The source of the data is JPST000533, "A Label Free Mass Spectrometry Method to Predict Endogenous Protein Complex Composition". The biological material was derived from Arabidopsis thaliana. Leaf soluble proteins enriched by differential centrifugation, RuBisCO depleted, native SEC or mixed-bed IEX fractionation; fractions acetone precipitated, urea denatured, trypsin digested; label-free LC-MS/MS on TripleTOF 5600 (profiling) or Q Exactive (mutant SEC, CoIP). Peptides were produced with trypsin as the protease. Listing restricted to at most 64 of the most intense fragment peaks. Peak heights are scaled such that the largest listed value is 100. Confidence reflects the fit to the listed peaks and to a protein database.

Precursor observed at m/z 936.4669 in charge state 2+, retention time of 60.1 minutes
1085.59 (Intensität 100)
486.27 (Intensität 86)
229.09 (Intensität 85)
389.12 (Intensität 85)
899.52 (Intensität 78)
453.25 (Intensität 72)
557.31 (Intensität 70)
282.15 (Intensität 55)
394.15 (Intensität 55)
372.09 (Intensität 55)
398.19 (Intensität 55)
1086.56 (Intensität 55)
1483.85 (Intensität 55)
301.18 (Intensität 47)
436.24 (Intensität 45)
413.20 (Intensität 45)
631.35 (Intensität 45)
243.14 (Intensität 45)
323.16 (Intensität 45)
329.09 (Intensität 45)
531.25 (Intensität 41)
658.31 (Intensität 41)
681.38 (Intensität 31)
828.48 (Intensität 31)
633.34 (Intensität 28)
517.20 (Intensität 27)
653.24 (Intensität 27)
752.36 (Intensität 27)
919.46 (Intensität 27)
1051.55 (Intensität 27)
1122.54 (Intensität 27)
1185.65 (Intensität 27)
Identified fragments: 486.27 [y5], 557.31 [y6], 899.52 [y10], 1085.59 [y11], 229.09 [b2], 389.12 [b3]
Putative peptide: NNC[Carbamidomethyl]PTTVWAGTLAGQGPK
Reliability: highly likely, 90%
Modified residues: carbamidomethylation on C3 | Chemical formula: C80H126N24O26S | Monoisotopic mass: 1870.8996 Da | Mass error: +10.5 ppm | Share of listed intensity explained: 32% | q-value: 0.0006 | Measured neutral mass: 1870.919 Da